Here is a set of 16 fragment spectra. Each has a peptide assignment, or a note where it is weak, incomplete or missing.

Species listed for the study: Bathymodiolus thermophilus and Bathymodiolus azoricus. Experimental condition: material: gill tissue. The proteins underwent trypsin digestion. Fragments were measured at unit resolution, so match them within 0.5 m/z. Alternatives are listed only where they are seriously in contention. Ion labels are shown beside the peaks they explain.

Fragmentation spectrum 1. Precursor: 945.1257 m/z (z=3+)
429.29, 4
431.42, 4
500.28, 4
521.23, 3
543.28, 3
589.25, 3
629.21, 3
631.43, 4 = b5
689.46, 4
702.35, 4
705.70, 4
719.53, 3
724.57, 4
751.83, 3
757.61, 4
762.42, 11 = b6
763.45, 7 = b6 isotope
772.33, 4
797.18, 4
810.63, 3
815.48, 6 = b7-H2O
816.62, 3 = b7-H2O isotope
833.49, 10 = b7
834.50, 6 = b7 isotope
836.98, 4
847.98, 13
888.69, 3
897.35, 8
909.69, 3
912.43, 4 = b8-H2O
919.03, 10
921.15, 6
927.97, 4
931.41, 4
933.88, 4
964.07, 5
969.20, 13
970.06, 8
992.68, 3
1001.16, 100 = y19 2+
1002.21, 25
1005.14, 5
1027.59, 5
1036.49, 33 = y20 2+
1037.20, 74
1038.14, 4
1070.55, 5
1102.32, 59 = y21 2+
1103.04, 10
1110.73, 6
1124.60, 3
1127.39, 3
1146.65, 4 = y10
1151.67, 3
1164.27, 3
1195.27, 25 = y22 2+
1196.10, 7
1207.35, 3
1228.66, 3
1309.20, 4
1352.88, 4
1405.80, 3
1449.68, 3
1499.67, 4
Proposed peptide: LSDEWMAPTQGTDAALAM(+15.99)TM(+15.99)GHIILK, probability 0.60 / none of these, probability 0.40

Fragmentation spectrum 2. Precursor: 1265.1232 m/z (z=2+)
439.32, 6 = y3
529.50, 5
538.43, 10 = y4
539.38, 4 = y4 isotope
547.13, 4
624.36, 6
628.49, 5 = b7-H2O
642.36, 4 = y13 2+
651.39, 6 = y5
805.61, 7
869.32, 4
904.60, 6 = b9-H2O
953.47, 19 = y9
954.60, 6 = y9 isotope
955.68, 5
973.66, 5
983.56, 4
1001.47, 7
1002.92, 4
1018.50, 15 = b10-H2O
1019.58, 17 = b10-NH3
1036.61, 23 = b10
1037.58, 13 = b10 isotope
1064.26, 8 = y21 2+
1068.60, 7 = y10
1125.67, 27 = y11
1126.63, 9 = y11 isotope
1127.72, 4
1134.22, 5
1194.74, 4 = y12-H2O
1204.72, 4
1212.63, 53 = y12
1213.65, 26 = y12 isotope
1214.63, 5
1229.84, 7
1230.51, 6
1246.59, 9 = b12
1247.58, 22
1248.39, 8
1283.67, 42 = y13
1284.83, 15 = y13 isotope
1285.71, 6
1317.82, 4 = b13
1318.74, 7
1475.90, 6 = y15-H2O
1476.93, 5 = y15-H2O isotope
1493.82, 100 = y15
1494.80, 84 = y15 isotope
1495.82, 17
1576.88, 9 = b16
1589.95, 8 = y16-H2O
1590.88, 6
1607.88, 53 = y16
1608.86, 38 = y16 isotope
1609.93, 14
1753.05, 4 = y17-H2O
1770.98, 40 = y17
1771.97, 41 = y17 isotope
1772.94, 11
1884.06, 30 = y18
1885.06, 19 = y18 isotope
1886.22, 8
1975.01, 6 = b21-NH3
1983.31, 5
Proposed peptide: VSSEGSVIYNPIASGDSGGTIVYEK, probability 0.99
Theoretical neutral mass: 2528.2282 Da
Bond coverage: 13 of 24
Stretches of unproven order: V1-E4, G5-V7, P11-I12, S17-T20, Y23-K25

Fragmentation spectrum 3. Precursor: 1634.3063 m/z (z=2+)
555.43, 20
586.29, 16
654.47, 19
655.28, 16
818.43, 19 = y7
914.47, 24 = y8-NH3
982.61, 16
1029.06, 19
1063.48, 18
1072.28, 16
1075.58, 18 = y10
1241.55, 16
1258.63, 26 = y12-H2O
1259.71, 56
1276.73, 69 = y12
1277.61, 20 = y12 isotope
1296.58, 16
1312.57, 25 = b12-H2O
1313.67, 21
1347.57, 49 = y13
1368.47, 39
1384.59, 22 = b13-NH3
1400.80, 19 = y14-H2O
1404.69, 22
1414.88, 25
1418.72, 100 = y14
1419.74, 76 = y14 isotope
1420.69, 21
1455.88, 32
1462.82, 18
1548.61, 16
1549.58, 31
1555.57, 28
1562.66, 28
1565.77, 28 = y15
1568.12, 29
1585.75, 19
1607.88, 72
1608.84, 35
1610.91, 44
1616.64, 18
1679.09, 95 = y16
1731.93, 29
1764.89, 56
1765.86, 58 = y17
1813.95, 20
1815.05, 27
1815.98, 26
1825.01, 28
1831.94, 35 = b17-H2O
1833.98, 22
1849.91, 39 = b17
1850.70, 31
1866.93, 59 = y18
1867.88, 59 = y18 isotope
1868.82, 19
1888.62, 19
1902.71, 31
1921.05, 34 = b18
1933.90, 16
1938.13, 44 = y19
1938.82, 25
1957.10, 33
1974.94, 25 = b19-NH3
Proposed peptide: QNQYSPLSVAELATSLFAANSGSLDDIDVNK, probability 0.90
Theoretical neutral mass: 3266.5943 Da
Bond coverage: 10 of 30
Stretches of unproven order: Q1-L12, N20-S21, G22-L24, D25-K31

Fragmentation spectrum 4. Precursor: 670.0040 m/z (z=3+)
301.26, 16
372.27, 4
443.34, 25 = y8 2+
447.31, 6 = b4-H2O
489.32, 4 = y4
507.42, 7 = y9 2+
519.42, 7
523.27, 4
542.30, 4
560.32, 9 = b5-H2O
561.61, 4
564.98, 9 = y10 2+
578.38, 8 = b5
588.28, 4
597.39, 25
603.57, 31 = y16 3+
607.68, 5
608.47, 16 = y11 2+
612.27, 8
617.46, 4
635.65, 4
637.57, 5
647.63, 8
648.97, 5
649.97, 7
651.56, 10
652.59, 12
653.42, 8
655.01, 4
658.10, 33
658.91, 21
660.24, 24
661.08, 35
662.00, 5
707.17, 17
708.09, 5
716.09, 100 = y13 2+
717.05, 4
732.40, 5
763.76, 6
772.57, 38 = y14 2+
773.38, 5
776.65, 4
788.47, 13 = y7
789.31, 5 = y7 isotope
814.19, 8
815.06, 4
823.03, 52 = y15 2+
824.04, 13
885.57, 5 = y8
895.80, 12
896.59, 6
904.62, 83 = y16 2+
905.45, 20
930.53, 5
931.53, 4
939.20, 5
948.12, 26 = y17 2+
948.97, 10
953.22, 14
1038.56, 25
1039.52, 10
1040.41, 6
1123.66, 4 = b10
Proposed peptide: LSYTINTSDKPPSDINSR, probability 0.99
Theoretical neutral mass: 2006.9909 Da
Bond coverage: 11 of 17
Stretches of unproven order: N6-T7, P12-D14, I15-R18

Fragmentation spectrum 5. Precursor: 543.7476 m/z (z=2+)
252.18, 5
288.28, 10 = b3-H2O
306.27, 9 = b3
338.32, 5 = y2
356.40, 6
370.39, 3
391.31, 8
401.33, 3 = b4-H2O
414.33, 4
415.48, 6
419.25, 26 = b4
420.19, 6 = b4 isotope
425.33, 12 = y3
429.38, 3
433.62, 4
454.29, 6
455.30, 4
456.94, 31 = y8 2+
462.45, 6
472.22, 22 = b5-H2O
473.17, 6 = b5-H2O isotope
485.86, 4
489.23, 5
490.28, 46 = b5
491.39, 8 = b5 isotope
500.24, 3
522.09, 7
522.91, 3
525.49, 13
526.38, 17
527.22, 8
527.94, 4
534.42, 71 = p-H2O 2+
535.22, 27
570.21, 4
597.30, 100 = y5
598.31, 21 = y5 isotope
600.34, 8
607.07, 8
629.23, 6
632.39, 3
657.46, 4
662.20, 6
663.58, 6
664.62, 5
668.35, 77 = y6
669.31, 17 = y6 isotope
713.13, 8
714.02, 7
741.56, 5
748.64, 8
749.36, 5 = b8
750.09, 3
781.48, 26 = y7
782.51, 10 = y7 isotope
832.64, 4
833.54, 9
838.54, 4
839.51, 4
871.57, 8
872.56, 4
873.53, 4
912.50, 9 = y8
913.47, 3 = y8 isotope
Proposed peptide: SSMLAGDSYR, probability 0.99
Theoretical neutral mass: 1085.4812 Da
Bond coverage: 6 of 9
Stretches of unproven order: G6-D7, Y9-R10

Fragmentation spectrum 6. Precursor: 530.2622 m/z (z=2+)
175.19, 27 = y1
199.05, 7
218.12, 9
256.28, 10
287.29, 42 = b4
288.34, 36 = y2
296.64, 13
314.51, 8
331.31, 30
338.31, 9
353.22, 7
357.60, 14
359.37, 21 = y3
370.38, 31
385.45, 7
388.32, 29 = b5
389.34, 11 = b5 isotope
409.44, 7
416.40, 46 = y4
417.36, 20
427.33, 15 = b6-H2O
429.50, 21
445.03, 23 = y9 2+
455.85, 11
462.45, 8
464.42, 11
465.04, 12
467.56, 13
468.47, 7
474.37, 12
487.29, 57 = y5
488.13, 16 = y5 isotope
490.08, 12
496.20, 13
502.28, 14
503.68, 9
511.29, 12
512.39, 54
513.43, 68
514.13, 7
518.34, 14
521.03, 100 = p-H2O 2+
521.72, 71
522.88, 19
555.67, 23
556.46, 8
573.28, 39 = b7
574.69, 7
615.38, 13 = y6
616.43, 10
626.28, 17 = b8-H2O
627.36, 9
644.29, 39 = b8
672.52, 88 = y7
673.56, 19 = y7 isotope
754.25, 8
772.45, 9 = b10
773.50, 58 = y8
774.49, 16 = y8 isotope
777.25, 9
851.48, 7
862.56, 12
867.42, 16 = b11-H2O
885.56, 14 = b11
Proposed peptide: GGGDTGQAGAIR, probability 0.99
Theoretical neutral mass: 1058.5105 Da
Bond coverage: 9 of 11
Stretches of unproven order: none

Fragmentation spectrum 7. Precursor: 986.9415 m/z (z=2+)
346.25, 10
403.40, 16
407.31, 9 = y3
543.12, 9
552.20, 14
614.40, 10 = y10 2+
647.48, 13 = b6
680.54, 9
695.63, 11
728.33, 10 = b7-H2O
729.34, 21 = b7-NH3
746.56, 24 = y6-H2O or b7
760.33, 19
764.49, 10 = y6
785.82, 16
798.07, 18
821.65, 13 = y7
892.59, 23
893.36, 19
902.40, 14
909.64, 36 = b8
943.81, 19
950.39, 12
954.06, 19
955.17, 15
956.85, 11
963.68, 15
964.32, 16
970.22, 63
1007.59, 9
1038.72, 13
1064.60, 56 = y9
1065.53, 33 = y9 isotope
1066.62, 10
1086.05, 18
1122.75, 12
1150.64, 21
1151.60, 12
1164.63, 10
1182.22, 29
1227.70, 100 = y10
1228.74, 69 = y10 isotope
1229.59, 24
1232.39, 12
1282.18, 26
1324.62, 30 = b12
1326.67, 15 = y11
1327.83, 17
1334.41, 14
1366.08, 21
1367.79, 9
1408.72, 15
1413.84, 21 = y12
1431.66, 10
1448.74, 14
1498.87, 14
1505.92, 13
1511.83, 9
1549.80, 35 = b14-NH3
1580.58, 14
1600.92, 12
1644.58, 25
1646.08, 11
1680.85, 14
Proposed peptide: DNDTNSVYNEGDELIFK, probability 0.99
Theoretical neutral mass: 1971.8698 Da
Bond coverage: 8 of 16
Stretches of unproven order: D1-N5, N9-E10, E13-L14, I15-K17

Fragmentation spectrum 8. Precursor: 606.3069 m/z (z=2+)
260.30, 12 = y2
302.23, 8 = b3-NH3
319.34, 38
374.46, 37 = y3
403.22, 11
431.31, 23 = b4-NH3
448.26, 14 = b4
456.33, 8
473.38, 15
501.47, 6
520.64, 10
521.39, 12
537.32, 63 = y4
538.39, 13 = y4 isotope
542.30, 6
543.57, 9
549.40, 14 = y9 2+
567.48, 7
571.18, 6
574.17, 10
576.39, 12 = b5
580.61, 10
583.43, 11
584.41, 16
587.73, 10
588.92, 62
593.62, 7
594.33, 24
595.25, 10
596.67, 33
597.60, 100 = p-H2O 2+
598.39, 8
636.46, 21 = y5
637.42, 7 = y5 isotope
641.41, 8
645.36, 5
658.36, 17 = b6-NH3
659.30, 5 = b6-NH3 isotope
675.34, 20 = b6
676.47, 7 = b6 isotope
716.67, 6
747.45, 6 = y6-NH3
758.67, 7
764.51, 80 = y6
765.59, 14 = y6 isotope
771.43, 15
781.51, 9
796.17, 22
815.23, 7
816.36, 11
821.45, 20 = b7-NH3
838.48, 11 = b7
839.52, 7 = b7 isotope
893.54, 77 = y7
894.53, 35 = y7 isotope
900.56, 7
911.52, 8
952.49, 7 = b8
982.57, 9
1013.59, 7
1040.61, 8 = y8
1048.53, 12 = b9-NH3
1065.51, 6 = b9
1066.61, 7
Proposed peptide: NGFEQVYNLK, probability 0.99
Theoretical neutral mass: 1210.5982 Da
Bond coverage: 9 of 9
Stretches of unproven order: none

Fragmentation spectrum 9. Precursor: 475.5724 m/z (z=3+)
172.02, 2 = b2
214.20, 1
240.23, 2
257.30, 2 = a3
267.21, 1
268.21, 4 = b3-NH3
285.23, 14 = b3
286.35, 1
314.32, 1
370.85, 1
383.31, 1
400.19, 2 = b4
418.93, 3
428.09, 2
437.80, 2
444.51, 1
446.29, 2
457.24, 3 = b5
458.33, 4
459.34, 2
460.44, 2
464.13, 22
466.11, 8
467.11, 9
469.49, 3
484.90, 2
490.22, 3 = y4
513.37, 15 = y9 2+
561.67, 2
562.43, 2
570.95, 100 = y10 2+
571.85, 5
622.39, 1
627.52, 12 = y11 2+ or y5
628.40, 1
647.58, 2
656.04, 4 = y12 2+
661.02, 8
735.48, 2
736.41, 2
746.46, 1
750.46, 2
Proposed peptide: NGIDGNNIHPAFR, probability 0.99
Theoretical neutral mass: 1423.6957 Da
Bond coverage: 6 of 12
Stretches of unproven order: N6-H9, P10-R13

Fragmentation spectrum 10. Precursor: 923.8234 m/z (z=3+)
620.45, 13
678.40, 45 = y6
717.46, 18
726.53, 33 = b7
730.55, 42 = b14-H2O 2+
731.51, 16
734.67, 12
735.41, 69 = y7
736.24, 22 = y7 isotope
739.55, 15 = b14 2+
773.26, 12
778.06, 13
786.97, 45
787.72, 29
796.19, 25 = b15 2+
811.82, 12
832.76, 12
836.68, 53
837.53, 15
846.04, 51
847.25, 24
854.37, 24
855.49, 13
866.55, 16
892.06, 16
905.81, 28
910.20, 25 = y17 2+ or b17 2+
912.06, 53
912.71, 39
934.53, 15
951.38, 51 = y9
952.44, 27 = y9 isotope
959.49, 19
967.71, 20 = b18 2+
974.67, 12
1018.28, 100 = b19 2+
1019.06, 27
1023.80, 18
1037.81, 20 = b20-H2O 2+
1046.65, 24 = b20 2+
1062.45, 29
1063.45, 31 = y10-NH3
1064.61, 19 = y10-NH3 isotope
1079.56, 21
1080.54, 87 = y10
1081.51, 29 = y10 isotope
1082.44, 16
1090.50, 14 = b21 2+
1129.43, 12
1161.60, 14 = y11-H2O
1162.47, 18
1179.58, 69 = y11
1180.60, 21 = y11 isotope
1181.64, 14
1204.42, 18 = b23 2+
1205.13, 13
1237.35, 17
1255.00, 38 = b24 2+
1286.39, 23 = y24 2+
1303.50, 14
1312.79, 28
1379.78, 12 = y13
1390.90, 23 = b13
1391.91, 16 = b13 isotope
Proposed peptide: VVVVDTLKPQPTISLVEDTGSNNTDK, probability 0.99
Theoretical neutral mass: 2768.4444 Da
Bond coverage: 13 of 25
Stretches of unproven order: V3-L7, K8-I13, D25-K26

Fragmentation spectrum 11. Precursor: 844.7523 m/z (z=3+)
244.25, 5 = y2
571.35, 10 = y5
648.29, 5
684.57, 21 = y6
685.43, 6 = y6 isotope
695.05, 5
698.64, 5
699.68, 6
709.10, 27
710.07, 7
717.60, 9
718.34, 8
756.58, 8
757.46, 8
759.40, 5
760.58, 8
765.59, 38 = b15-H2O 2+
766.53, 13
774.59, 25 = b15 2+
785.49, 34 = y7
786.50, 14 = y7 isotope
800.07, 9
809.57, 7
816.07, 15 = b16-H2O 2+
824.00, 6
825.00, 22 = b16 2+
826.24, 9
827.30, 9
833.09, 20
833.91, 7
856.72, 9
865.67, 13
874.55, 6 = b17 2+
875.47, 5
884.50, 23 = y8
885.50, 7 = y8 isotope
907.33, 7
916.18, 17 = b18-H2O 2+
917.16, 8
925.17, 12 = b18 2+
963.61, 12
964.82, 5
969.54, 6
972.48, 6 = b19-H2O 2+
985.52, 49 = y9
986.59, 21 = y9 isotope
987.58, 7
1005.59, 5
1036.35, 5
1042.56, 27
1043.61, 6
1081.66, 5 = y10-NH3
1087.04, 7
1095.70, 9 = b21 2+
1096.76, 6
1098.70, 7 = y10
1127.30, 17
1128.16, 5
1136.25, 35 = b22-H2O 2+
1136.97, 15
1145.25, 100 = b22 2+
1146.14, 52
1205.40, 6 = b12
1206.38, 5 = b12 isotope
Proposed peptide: ATTGDGDDKNTEQTITVTINNVPK, probability 0.90
Theoretical neutral mass: 2531.2351 Da
Bond coverage: 9 of 23
Stretches of unproven order: A1-E12, Q13-T14, P23-K24

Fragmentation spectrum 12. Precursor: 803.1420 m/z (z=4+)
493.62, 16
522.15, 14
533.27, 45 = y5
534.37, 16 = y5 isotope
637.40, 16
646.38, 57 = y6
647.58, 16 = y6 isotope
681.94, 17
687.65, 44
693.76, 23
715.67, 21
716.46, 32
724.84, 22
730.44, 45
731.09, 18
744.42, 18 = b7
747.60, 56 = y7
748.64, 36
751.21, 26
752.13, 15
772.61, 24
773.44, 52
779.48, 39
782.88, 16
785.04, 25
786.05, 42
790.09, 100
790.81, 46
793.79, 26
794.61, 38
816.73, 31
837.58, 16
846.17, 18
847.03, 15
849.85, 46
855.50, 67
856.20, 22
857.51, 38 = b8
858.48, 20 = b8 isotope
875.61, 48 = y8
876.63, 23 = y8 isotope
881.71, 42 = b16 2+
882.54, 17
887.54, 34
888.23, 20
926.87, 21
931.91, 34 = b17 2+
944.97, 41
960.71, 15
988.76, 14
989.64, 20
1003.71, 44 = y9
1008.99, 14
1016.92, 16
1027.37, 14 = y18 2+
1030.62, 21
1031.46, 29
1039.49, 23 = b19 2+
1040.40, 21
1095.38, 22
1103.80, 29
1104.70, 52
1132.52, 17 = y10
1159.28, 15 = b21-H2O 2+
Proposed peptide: ISNDKDALGENDNDFLTNTEQQTITATLK, probability 0.99
Theoretical neutral mass: 3208.5372 Da
Bond coverage: 11 of 28
Stretches of unproven order: I1-A7, G9-N11, D12-L16, N18-T19, T25-K29

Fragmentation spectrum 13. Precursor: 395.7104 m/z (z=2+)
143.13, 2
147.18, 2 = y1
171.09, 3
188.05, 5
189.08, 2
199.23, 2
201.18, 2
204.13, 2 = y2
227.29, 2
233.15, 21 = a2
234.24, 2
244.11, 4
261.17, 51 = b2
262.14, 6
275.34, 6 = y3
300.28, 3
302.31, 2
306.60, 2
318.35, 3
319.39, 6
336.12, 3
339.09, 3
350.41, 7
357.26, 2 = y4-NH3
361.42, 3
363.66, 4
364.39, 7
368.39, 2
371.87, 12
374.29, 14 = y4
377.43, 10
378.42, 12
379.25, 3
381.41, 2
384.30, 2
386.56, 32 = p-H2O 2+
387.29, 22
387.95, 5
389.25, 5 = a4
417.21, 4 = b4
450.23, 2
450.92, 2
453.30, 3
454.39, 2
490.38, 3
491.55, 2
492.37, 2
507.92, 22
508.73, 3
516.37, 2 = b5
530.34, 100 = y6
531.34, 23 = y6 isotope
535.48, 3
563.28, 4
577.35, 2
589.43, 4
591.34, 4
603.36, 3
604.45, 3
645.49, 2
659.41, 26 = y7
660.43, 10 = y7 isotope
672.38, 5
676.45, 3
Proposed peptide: MEGVVAGK, probability 0.99
Theoretical neutral mass: 789.4055 Da
Bond coverage: 6 of 7
Stretches of unproven order: G3-V4

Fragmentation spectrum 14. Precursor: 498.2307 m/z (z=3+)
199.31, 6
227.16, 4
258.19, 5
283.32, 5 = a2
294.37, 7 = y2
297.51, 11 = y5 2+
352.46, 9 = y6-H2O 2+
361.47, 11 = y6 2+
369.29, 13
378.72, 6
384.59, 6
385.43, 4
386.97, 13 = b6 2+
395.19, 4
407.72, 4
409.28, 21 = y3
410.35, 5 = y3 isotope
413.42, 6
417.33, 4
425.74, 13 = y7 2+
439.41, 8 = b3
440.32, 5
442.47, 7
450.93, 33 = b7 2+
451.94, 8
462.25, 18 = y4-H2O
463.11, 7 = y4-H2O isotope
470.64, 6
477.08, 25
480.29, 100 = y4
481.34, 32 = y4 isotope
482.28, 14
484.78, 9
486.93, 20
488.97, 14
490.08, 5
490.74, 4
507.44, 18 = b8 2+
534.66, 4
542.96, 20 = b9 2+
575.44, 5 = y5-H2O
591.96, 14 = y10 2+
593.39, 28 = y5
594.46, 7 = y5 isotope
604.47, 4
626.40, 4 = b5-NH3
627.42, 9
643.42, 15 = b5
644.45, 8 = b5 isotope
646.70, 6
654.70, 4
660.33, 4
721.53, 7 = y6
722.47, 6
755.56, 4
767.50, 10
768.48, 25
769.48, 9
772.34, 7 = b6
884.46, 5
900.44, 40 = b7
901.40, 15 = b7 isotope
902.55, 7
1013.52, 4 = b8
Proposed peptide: YFQGFEQLADM(+15.99)K, probability 0.99
Theoretical neutral mass: 1491.6704 Da
Bond coverage: 8 of 11
Stretches of unproven order: Y1-F2, G4-F5, M11-K12

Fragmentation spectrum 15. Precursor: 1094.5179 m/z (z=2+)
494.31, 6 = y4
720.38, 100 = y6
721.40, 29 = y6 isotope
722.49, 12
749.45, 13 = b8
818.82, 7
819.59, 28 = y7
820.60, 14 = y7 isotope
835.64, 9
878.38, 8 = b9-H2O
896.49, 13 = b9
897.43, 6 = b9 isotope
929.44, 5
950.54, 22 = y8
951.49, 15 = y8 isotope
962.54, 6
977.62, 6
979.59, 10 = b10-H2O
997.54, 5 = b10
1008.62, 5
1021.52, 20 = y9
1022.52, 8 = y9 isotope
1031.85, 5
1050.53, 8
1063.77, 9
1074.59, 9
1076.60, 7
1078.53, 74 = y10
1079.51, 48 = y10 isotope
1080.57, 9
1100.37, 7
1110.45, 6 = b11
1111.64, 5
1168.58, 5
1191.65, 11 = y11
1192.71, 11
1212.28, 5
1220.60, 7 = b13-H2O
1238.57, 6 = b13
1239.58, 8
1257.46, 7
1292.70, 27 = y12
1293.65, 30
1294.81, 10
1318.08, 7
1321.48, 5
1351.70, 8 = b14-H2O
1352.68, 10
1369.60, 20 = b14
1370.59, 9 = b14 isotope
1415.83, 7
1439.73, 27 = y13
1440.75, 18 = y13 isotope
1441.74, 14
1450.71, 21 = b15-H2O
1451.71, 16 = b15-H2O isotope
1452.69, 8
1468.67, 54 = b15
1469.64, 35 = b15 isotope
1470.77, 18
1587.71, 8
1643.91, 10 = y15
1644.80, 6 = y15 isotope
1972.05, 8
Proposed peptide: DSGGDLGFFTIGAMVPEFEAK, probability 0.99
Theoretical neutral mass: 2187.0194 Da
Bond coverage: 10 of 20
Stretches of unproven order: D1-L6, G7-F8, P16-E17, F18-K21

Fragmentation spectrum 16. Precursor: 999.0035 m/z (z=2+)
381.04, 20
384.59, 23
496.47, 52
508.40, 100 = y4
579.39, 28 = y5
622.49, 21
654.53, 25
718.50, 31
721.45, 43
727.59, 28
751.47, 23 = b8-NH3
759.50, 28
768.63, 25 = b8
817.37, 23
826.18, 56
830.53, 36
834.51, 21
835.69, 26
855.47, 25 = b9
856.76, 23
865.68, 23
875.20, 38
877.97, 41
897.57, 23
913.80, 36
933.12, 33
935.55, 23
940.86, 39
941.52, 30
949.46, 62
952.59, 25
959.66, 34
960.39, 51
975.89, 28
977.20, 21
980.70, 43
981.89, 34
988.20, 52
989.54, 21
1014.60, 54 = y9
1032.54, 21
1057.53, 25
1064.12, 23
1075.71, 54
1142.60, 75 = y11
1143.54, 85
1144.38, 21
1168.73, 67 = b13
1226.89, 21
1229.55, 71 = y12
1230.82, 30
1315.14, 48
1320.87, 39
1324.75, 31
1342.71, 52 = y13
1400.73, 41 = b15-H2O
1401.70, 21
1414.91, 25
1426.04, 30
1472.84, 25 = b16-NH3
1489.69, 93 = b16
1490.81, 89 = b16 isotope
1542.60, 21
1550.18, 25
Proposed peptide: EALAQAALSGANASYAPYTK, probability 0.90
Theoretical neutral mass: 1995.9902 Da
Bond coverage: 7 of 19
Stretches of unproven order: E1-A7, G10-A11, N12-A13, S14-Y15, P17-K20